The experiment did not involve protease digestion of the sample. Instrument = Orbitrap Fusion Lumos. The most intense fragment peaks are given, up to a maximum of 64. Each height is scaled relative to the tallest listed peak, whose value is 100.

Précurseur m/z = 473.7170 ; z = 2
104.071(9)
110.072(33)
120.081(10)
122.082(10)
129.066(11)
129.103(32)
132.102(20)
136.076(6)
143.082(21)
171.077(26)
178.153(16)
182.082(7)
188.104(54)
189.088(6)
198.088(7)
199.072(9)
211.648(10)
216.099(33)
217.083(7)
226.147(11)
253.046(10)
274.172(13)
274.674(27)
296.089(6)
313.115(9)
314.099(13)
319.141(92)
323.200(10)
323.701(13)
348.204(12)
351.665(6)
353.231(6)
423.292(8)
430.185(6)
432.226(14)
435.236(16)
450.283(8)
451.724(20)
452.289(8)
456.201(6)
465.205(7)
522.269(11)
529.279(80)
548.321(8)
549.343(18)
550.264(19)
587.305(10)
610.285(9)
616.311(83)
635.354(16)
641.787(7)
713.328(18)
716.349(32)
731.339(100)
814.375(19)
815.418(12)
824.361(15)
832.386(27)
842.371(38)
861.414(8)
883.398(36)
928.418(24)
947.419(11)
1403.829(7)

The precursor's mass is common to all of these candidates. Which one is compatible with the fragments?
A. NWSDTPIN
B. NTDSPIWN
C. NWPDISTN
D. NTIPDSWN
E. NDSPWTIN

Option B.

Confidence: 0.99
Peak assignments:
y2	319.141
y3	432.226
y4	529.279
y5	616.311
y6	731.339
y7	832.386
b2	216.099
b7	814.375
y6-H2O	713.328
b2-H2O	198.088
b2-NH3	199.072
b3-H2O	313.115
b3-NH3	314.099
b6-H2O	610.285
a2	188.104
precursor-NH3++	465.205
internal TD-CO	189.088
internal TD	217.083